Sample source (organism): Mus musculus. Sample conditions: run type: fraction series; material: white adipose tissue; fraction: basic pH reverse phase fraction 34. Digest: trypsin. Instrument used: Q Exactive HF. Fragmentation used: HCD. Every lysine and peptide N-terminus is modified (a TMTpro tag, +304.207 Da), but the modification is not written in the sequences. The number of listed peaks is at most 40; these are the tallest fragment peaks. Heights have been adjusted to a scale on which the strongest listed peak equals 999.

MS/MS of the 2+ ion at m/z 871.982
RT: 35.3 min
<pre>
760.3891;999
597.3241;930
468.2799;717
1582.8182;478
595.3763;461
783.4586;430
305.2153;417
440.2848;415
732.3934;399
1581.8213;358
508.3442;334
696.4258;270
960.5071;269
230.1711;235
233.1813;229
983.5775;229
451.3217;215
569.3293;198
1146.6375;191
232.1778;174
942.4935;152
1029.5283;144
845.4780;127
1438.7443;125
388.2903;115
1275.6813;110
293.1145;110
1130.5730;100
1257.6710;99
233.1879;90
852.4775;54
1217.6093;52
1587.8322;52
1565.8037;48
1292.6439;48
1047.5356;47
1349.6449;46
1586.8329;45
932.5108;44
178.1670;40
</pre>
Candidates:
* YEYLSSTSGK | 0.99
Intensity explained: 77%; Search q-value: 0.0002; Protein: Cadherin-5 (Cdh5, P55284); Residues: 344-353; Species: Mus musculus; Neutral mass: 1741.949 Da; Residues whose order the peaks leave open: L4-S5
Matched peaks:
- y1, 451.3217
- y2, 508.3442
- y3, 595.3763
- y4, 696.4258
- y5, 783.4586
- y7, 983.5775
- y8, 1146.6375
- y9, 1275.6813
- b1, 468.2799
- b2, 597.3241
- b3, 760.3891
- b5, 960.5071
- b6, 1047.5356
- b9, 1292.6439
- y6-H2O, 852.4775
- y9-H2O, 1257.6710
- b5-H2O, 942.4935
- b6-H2O, 1029.5283
- b7-H2O, 1130.5730
- b8-H2O, 1217.6093
- a1, 440.2848
- a2, 569.3293
- a3, 732.3934
- a5, 932.5108
- int(EY), 293.1145
- intact tag, 305.2153